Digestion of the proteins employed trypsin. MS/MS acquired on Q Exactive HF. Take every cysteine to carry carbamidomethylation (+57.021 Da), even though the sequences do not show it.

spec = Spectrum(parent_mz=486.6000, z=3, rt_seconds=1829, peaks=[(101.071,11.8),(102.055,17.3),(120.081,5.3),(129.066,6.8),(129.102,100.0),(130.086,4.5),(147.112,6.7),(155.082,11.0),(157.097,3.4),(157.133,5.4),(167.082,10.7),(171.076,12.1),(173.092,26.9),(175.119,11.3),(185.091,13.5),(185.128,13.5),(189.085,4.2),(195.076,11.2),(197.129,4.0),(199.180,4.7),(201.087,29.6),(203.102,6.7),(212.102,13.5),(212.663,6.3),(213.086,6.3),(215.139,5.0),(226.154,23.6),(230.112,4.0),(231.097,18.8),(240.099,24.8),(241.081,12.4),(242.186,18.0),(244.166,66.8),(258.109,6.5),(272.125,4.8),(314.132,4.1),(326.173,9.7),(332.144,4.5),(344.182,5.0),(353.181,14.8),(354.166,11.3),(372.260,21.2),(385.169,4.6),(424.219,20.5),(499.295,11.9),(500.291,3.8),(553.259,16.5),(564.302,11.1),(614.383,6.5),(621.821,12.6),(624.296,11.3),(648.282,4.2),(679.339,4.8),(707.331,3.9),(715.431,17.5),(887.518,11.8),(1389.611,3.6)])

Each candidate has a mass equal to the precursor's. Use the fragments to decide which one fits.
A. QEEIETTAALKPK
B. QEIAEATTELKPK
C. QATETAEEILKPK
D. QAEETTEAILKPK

The answer is QEIAEATTELKPK, option B.

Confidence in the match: almost certain, 99%
Fragment matches: 147.11: y1, 244.17: y2, 372.26: y3, 614.38: y5, 715.43: y6, 887.52: y8, 258.11: b2, 129.10: y1-H2O, 130.09: y1-NH3, 226.15: y2-H2O, 240.10: b2-H2O, 241.08: b2-NH3, 353.18: b3-H2O, 354.17: b3-NH3, 424.22: b4-H2O, 553.26: b5-H2O, 624.30: b6-H2O, 101.07: a1, 230.11: a2, 272.13: int AEA, 314.13: int TTE-H2O, 326.17: int TEL-H2O, 332.14: int TTE, 344.18: int TEL, 102.06: immonium E